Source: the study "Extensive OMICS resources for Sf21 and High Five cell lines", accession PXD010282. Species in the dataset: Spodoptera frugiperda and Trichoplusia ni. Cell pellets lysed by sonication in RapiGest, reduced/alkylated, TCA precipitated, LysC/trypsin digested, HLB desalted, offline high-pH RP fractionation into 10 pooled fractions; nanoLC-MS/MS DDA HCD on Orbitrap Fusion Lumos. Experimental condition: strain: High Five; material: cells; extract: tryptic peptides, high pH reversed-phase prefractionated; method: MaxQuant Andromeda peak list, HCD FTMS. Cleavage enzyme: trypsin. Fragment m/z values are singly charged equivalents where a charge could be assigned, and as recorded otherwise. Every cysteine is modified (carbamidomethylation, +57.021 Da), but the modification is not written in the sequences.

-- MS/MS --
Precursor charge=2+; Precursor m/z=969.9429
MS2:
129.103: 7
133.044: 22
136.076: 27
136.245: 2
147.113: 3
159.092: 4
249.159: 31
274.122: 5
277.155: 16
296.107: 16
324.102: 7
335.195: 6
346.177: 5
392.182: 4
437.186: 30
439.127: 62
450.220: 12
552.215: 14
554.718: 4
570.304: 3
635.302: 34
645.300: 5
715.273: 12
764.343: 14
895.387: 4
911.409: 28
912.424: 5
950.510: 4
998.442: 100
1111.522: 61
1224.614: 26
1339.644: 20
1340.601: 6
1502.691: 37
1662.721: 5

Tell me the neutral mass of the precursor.
Applying (m/z − 1.00728) × 2 yields 1937.871 Da.

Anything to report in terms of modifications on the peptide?
No modification to report.

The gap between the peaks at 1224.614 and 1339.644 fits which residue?
The step is 115.030; aspartate (D) has residue mass 115.027 and matches it.

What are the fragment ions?
  147.11 y1+
  335.20 y3+
  450.22 y4+
  635.30 y6+
  764.34 y7+
  911.41 y8+
  998.44 y9+
  1111.52 y10+
  1224.61 y11+
  1339.64 y12+
  1502.69 y13+
  1662.72 y14+
  277.16 b2+
  437.19 b3+
  715.27 b5+
  129.10 y1-H2O+
  249.16 a2+
  274.12 internal LC
  296.11 internal CY-CO
  324.10 internal CY
  392.18 internal YDI
  439.13 internal CYD
  552.22 internal LCYD
  133.04 imm C(cam)
  136.08 imm Y

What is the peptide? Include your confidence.
YLCYDIISFEGQDTSK
Conf.: near certain, 99%

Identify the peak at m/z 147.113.
m/z 147.113 = y1+; the last residue (K), charge 1+.

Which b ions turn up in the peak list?
b2, b3 and b5.

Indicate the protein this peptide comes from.
mRNA-capping enzyme (LOC113501037, A0A7E5WAY4, Trichoplusia ni), residues 363 to 378.